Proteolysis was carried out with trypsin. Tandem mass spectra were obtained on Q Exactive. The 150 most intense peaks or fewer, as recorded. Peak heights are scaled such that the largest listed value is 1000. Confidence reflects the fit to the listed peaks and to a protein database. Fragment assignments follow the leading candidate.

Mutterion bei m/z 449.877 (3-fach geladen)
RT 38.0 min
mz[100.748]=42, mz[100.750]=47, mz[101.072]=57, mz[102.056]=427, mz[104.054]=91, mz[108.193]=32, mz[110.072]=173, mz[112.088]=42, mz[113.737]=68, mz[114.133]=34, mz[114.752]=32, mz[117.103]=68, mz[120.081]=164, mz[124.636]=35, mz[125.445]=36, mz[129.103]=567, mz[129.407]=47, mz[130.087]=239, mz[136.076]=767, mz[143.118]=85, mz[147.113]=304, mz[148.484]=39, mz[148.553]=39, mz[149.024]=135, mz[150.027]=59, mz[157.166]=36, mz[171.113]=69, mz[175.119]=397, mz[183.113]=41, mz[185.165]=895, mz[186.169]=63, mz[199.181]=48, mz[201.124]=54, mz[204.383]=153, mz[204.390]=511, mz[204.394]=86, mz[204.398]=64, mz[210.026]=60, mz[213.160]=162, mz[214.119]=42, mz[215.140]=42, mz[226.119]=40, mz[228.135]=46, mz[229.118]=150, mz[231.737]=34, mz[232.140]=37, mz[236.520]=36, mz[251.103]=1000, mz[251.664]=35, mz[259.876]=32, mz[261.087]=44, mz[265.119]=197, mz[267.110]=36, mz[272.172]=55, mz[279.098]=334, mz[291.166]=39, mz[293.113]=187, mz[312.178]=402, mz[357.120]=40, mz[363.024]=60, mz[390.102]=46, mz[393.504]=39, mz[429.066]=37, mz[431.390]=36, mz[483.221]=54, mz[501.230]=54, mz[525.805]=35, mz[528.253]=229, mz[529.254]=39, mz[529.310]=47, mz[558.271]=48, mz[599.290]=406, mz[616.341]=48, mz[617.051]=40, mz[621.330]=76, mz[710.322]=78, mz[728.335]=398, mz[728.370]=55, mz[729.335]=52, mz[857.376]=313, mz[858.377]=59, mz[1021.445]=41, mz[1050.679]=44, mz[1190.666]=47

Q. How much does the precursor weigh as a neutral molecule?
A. 1346.609 Da, the result of (m/z minus 1.00728) times 3.

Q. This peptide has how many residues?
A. Residues: 11.

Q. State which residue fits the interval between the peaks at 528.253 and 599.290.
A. The gap comes to 71.037. The residue that fits is alanine (A), residue mass 71.037.

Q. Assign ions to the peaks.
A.
mz,ion
175.119,y1
312.178,y2
528.253,y4
599.290,y5
728.335,y6
857.376,y7
213.160,b2
710.322,y6-H2O
185.165,a2
102.056,immonium E
110.072,immonium H
112.088,immonium R-NH3
136.076,immonium Y
186.169,a2 isotope
529.254,y4 isotope
729.335,y6 isotope
858.377,y7 isotope

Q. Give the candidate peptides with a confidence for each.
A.
#1 VLDYEEASEHR: secure